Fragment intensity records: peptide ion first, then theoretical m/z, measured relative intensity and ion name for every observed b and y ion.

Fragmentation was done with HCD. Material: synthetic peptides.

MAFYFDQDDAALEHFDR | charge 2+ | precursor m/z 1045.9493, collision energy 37
(175.119,0.887) <y1>
(203.085,1.000) <b2>
(350.153,0.710) <b3>
(437.214,0.175) <y3>
(574.273,0.615) <y4>
(816.400,0.175) <y6>
(887.437,0.174) <y7>
(958.474,0.584) <y8>
(1073.501,0.322) <y9>
(1188.528,0.131) <y10>
(1316.587,0.179) <y11>
(1578.682,0.153) <y13>

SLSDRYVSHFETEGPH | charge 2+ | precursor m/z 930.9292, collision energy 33
(156.077,0.958) <y1>
(201.123,0.078) <b2>
(253.130,0.841) <y2>
(310.151,1.000) <y3>
(403.182,0.025) <b4>
(439.194,0.210) <y4>
(523.257,0.293) <b9^2>
(540.241,0.403) <y5>
(559.283,0.147) <b5>
(596.791,0.153) <b10^2>
(661.312,0.323) <b11^2>
(669.284,0.224) <y6>
(711.836,0.162) <b12^2>
(722.347,0.089) <b6>
(729.842,0.223) <y12^2>
(776.357,0.130) <b13^2>
(787.355,0.059) <y13^2>
(804.868,0.259) <b14^2>
(816.352,0.301) <y7>
(821.415,0.281) <b7>
(830.871,0.088) <y14^2>
(853.394,0.129) <b15^2>
(908.447,0.329) <b8>
(953.411,0.119) <y8>
(1040.443,0.184) <y9>
(1045.506,0.405) <b9>
(1139.512,0.058) <y10>
(1192.575,0.176) <b10>
(1302.575,0.045) <y11>
(1321.617,0.295) <b11>
(1422.665,0.072) <b12>
(1551.707,0.270) <b13>
(1608.729,0.269) <b14>

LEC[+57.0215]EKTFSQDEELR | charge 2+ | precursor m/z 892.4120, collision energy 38
(175.119,0.273) <y1>
(243.134,0.306) <b2>
(288.203,0.393) <y2>
(403.165,0.236) <b3>
(417.246,0.151) <y3>
(532.207,0.051) <b4>
(546.288,0.472) <y4>
(626.812,0.075) <y10^2>
(660.302,0.012) <b5>
(661.315,0.137) <y5>
(684.293,0.014) <b11^2>
(761.350,0.070) <b6>
(771.349,0.083) <y12^2>
(789.374,0.108) <y6>
(835.870,0.015) <y13^2>
(876.406,0.562) <y7>
(1023.474,0.686) <y8>
(1124.522,1.000) <y9>
(1252.617,0.315) <y10>
(1381.659,0.135) <y11>
(1541.690,0.084) <y12>

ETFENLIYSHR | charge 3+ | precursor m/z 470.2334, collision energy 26
(156.593,0.004) <y2^2>
(175.119,0.063) <y1>
(200.109,0.014) <y3^2>
(231.098,0.027) <b2>
(281.640,0.138) <y4^2>
(312.178,0.057) <y2>
(338.182,0.087) <y5^2>
(378.166,0.007) <b3>
(394.724,0.065) <y6^2>
(399.210,0.274) <y3>
(451.746,0.189) <y7^2>
(516.267,0.321) <y8^2>
(562.273,1.000) <y4>
(589.801,0.302) <y9^2>
(621.251,0.038) <b5>
(640.325,0.040) <y10^2>
(675.357,0.316) <y5>
(734.336,0.044) <b6>
(788.441,0.064) <y6>
(902.484,0.058) <y7>
(1031.527,0.017) <y8>